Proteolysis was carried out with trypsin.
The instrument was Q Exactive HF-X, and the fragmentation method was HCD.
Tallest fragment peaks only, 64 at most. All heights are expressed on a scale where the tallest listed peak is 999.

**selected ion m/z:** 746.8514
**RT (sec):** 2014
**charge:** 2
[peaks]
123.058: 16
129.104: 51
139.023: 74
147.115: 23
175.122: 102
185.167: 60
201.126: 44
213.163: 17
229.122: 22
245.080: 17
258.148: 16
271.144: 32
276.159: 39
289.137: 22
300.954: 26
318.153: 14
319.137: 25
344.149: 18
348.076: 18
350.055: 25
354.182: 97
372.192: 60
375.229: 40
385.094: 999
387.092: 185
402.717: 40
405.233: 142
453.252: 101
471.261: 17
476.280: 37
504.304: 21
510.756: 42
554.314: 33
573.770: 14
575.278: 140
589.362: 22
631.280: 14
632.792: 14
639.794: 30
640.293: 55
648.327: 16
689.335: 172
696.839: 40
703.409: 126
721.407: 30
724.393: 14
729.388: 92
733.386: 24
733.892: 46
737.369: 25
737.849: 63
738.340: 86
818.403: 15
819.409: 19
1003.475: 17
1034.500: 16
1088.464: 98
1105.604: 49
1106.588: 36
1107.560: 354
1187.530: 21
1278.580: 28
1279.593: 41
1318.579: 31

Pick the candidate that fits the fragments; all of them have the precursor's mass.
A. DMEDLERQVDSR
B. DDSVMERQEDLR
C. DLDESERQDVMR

DLDESERQDVMR, option C.

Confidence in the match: firm, 99%
What each peak is:
m/z 175.122: y1
m/z 405.233: y3
m/z 648.327: y5
m/z 402.717: y6^2+
m/z 510.756: y8^2+
m/z 575.278: y9^2+
m/z 632.792: y10^2+
m/z 689.335: y11^2+
m/z 229.122: b2
m/z 344.149: b3
m/z 1088.464: b9
m/z 1187.530: b10
m/z 1318.579: b11
m/z 289.137: y2-17
m/z 1003.475: y8-17
m/z 201.126: a2
m/z 737.849: prec-18^2+
m/z 738.340: prec-17^2+